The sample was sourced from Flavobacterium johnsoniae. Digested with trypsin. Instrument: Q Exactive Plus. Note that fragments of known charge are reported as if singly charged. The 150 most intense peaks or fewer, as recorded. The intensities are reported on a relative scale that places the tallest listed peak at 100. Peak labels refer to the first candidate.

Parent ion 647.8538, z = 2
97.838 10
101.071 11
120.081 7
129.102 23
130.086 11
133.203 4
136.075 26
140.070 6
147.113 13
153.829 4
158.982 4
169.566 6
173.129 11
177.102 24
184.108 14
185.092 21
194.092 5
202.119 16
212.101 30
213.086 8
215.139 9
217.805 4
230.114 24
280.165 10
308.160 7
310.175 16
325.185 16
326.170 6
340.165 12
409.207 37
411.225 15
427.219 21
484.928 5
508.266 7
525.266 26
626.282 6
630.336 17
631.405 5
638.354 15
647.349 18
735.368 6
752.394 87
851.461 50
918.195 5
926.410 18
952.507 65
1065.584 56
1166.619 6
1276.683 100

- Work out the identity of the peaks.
  m/z 147.113: y1 +K
m/z 310.175: y2 +Y
m/z 411.225: y3 +T
m/z 525.266: y4 +N
m/z 638.354: y5 +I
m/z 752.394: y6 +N
m/z 851.461: y7 +V
m/z 952.507: y8 +T
m/z 1065.584: y9 +L
m/z 230.114: b2 +QT
m/z 129.102: y1-H2O
m/z 130.086: y1-NH3
m/z 735.368: y6-NH3
m/z 212.101: b2-H2O
m/z 213.086: b2-NH3
m/z 325.185: b3-H2O
m/z 326.170: b3-NH3
m/z 427.219: b4-NH3
m/z 101.071: a1
m/z 202.119: a2
m/z 215.139: int TL
m/z 136.075: imm Y

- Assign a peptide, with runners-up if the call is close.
  QTLTVNINTYK
P(correct): 0.99